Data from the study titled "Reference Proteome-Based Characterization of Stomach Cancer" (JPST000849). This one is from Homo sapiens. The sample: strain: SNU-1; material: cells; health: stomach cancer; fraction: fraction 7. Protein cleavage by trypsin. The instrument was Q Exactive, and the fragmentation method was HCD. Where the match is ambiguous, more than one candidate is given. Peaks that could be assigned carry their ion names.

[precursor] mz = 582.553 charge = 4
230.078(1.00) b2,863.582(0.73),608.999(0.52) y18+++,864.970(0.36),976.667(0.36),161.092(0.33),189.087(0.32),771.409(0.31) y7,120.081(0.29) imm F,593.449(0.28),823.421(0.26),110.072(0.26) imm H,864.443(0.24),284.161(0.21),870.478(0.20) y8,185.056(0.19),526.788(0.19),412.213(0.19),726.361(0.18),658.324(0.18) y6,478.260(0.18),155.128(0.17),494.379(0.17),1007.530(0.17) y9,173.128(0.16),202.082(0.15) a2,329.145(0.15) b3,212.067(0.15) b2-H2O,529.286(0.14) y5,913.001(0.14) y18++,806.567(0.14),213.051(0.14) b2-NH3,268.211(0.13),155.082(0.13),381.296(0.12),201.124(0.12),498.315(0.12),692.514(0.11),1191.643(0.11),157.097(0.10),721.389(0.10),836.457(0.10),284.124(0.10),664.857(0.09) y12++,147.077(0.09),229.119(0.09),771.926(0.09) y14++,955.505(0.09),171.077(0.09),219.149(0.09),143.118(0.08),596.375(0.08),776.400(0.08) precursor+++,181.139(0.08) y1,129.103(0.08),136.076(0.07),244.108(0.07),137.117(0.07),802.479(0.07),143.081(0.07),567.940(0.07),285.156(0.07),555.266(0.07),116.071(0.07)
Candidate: DNVSSPGGATIHALHVLESGGFR[Label:13C(6)] 0.99
Modifications: a heavy SILAC label on R23 | Chemical formula: C94[13C]6H157N31O33 | Theoretical neutral mass: 2326.1761 Da | Cleavages seen: 11 of 22 | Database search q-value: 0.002 | Residues whose order the peaks leave open: D1-N2, P6-A9, T10-I11, H12-L14, S19-F22